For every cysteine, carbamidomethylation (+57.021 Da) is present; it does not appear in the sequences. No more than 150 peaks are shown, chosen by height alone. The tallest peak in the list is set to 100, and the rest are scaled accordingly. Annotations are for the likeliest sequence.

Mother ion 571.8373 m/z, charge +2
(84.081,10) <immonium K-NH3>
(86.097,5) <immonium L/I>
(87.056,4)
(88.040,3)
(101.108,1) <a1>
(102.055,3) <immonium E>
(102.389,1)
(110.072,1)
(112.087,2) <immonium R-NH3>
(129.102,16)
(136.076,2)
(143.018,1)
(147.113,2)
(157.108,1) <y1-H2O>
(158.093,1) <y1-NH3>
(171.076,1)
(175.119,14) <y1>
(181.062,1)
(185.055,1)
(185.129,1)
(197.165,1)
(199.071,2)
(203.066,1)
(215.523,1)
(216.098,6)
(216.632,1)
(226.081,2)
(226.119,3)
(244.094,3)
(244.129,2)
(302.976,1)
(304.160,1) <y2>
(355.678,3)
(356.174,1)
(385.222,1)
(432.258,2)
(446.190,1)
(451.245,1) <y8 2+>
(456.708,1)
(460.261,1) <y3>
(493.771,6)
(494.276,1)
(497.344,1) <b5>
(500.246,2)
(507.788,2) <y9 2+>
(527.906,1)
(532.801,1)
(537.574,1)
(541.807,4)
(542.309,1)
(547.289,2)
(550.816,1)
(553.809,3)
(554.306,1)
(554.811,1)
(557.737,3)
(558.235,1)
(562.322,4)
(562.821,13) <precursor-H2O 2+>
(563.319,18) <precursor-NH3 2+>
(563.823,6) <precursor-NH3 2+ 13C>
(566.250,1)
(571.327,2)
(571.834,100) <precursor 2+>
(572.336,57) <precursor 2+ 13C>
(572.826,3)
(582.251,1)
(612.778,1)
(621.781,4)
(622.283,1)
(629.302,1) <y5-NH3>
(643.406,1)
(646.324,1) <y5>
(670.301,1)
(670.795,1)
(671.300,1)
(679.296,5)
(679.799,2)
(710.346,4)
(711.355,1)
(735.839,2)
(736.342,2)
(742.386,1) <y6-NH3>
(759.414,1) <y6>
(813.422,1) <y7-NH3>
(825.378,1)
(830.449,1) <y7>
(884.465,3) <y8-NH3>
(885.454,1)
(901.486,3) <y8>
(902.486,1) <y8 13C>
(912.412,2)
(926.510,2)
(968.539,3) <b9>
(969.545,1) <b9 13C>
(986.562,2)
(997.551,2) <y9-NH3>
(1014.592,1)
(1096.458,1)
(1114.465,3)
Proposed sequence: KLAALGERER
Assignment confidence: very strong
Mods: none
Monoisotopic mass: 1141.6568 Da
Precursor error: +2.9 ppm
Share of listed intensity explained: 64%
Bond coverage: 8 of 9
Observed mass: 1141.660 Da
Residues whose order the peaks leave open: G6-E7
Likely co-fragmented peptide: NEIDKSDSDYDREK, 3+, precursor 571.92. Ions: 147.113 is y1 | 244.094 is b2 | 432.258 is y3 | 710.346 is y5 | 825.378 is y6 | 1114.465 is y9

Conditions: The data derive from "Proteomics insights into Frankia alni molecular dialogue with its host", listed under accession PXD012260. Sample organism: Frankia alni ACN14a. Recorded for this sample: strain: ACN14a. Protease: trypsin. MS used: Q Exactive.